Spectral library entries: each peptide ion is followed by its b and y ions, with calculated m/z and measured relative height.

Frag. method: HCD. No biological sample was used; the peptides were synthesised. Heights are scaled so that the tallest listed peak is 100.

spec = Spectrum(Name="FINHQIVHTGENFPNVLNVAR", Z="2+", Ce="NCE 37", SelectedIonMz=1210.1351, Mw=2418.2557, mz_values=[175.119,459.267,512.262,640.320,753.404,852.473,882.516,1029.584,1143.627,1329.691,1430.739,1567.798,1666.866,1779.950], intensity_values=[32,16,34,100,45,24,33,14,18,47,54,81,35,16], label=["y(1)","y(4)","b(4)","b(5)","b(6)","b(7)","y(8)","y(9)","y(10)","y(12)","y(13)","y(14)","y(15)","y(16)"])

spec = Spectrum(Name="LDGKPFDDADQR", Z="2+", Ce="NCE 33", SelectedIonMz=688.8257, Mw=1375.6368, mz_values=[175.119,229.118,303.178,360.151,414.235,418.204,482.212,489.242,511.287,537.741,546.259,574.770,604.269,632.284,658.356,719.295,773.383,866.364,963.417,1074.474,1148.533,1263.560], intensity_values=[6,5,53,2,2,1,11,11,2,1,1,4,12,2,1,7,1,9,100,2,2,1], label=["y(1)","b(2)","y(2)","y(6)++","b(4)","y(3)","y(8)++","y(4)","b(5)","b(10)++","y(9)++","y(10)++","y(5)","y(11)++","b(6)","y(6)","b(7)","y(7)","y(8)","b(10)","y(10)","y(11)"])

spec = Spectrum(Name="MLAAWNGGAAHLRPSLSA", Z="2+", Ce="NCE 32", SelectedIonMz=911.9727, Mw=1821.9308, mz_values=[177.087,245.132,290.171,316.169,377.203,387.206,474.256,511.791,568.812,573.285,625.834,630.357,675.348,687.328,718.873,723.875,743.441,754.392,767.391,789.910,823.933,846.452,867.449,872.408,880.500,943.445,951.537,1022.574,1079.596,1080.504,1136.617,1193.588,1250.660,1349.690,1436.739,1507.776,1578.814,1691.898], intensity_values=[3,47,2,80,1,27,19,1,8,9,19,30,4,6,29,1,28,23,3,23,5,6,3,2,42,1,35,14,26,8,80,5,100,12,55,19,15,1], label=["y(2)","b(2)","y(3)","b(3)","y(4)","b(4)","y(5)","y(10)++","y(12)++","b(5)","y(13)++","y(6)","b(13)++","b(6)","y(14)++","b(14)++","y(7)","y(15)++","b(15)++","y(16)++","b(16)++","y(17)++","b(17)++","b(9)","y(8)","b(10)","y(9)","y(10)","y(11)","b(11)","y(12)","b(12)","y(13)","b(13)","y(14)","y(15)","y(16)","y(17)"])

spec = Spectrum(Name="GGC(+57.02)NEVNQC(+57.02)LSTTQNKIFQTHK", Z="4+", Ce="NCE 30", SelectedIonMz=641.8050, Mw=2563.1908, mz_values=[115.050,147.113,275.081,284.172,330.677,385.219,389.124,449.246,451.266,478.256,508.288,513.278,518.166,569.294,572.317,611.981,617.235,622.841,649.995,660.346,673.365,683.018,716.881,731.278,773.423,773.430,817.390,853.438,859.336,901.525,917.467,974.489,1015.568,1019.367,1024.023,1143.627,1244.675], intensity_values=[4,5,12,6,1,5,5,1,1,2,2,3,17,2,4,3,11,14,5,12,23,2,100,3,65,65,2,39,4,2,6,6,4,3,1,1,1], label=["b(2)","y(1)","b(3)","y(2)","y(5)++","y(3)","b(4)","y(11)+++","y(7)++","y(12)+++","y(8)++","y(4)","b(5)","y(14)+++","y(9)++","y(15)+++","b(6)","y(10)++","y(16)+++","y(5)","y(11)++","y(17)+++","y(12)++","b(7)","y(13)++","y(6)","y(20)+++","y(14)++","b(8)","y(7)","y(15)++","y(16)++","y(8)","b(9)","y(17)++","y(9)","y(10)"])

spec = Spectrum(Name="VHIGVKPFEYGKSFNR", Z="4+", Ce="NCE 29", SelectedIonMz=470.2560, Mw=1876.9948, mz_values=[175.119,237.135,262.135,289.162,326.182,350.219,354.693,366.232,407.240,415.540,436.225,436.230,458.238,500.746,506.309,510.268,523.262,547.963,574.280,585.819,593.649,614.330,622.807,634.404,651.357,686.854,708.379,736.388,764.899,821.441,871.442,1000.485,1147.553,1244.606], intensity_values=[9,76,5,11,3,16,7,2,15,42,34,34,12,12,20,42,46,100,23,6,34,7,99,4,9,13,13,5,13,2,8,6,3,4], label=["y(1)","b(2)","y(4)++","y(2)","y(5)++","b(3)","y(6)++","b(7)++","b(4)","y(10)+++","y(7)++","y(3)","y(11)+++","y(8)++","b(5)","y(13)+++","y(4)","y(14)+++","y(9)++","b(10)++","y(15)+++","b(11)++","y(10)++","b(6)","y(5)","y(11)++","y(6)","y(12)++","y(13)++","y(14)++","y(7)","y(8)","y(9)","y(10)"])

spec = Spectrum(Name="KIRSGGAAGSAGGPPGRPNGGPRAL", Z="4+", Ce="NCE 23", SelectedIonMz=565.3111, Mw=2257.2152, mz_values=[132.102,371.222,396.891,399.733,415.899,443.249,458.585,478.767,487.595,493.271,507.278,535.789,546.307,584.315,594.833,623.344,651.855,687.373,730.889,741.437,759.400,885.490], intensity_values=[6,7,15,7,2,22,7,52,4,3,19,29,15,3,41,25,100,27,9,8,9,4], label=["y(1)","b(8)++","y(12)+++","b(9)++","y(13)+++","b(10)++","y(15)+++","b(11)++","y(16)+++","b(17)+++","b(12)++","b(13)++","y(11)++","b(14)++","y(12)++","y(13)++","y(14)++","y(15)++","y(16)++","b(8)","y(17)++","b(10)"])

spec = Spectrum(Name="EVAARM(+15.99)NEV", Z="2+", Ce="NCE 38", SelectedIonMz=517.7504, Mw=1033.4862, mz_values=[118.086,229.118,300.155,527.294,664.308,674.329,735.345,788.372,806.383,917.415], intensity_values=[35,85,5,10,18,3,32,18,100,4], label=["y(1)","b(2)","b(3)","b(5)","y(5)","b(6)","y(6)","b(7)","y(7)","b(8)"])

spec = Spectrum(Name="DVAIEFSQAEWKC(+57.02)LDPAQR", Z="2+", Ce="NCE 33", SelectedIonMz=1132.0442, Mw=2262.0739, mz_values=[175.119,215.103,286.140,303.178,399.224,471.267,528.266,586.294,587.295,675.335,699.378,762.367,794.880,859.409,868.415,932.936,961.463,987.504,989.478,1024.997,1074.531,1090.505,1173.583,1302.626,1373.663,1501.722,1588.754,1735.822,1792.821,1864.865], intensity_values=[7,10,29,2,11,100,8,5,1,4,3,1,2,15,6,1,5,9,4,3,1,3,11,9,9,1,6,1,3,1], label=["y(1)","b(2)","b(3)","y(2)","b(4)","y(4)","b(5)","y(5)","y(9)++","b(6)","y(6)","b(7)","y(13)++","y(7)","y(14)++","y(15)++","b(9)","y(8)","y(16)++","y(17)++","y(18)++","b(10)","y(9)","y(10)","y(11)","y(12)","y(13)","y(14)","b(15)","y(15)"])

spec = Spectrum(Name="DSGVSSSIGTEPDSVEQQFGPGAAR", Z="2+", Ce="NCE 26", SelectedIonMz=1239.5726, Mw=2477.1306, mz_values=[175.119,246.156,260.088,317.193,359.156,446.188,471.267,528.289,533.220,620.252,675.357,729.852,733.336,790.358,803.416,873.408,891.405,929.950,931.474,973.466,1016.982,1020.448,1060.498,1060.517,1110.032,1138.543,1159.585,1182.059,1232.528,1246.617,1361.644,1458.697,1587.740], intensity_values=[17,23,5,8,22,19,52,94,9,22,48,14,34,13,35,31,19,23,27,16,17,35,74,74,3,8,11,5,3,18,4,100,10], label=["y(1)","y(2)","b(3)","y(3)","b(4)","b(5)","y(5)","y(6)","b(6)","b(7)","y(7)","y(14)++","b(8)","b(9)","y(8)","y(17)++","b(10)","y(18)++","y(9)","y(19)++","y(20)++","b(11)","y(21)++","y(10)","y(22)++","y(23)++","y(11)","y(24)++","b(13)","y(12)","y(13)","y(14)","y(15)"])

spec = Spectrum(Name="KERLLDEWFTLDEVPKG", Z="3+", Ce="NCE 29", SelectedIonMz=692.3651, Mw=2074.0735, mz_values=[204.134,301.187,320.711,378.224,400.255,414.246,429.732,442.745,503.266,529.298,535.785,609.319,640.414,644.325,659.843,716.385,755.441,757.409,773.899,831.425,838.420,858.457,884.484,887.954,936.481,973.997,1005.525,1070.563,1191.604,1217.631], intensity_values=[12,100,2,13,10,1,3,9,2,9,29,33,5,29,17,7,14,26,16,2,16,43,26,9,2,4,22,17,3,6], label=["y(2)","y(3)","b(5)++","b(6)++","y(4)","b(3)","y(8)++","b(7)++","y(9)++","y(5)","b(8)++","b(9)++","b(5)","y(6)","b(10)++","b(11)++","b(6)","y(7)","b(12)++","y(14)++","b(13)++","y(8)","b(7)","b(14)++","b(15)++","y(16)++","y(9)","b(8)","y(10)","b(9)"])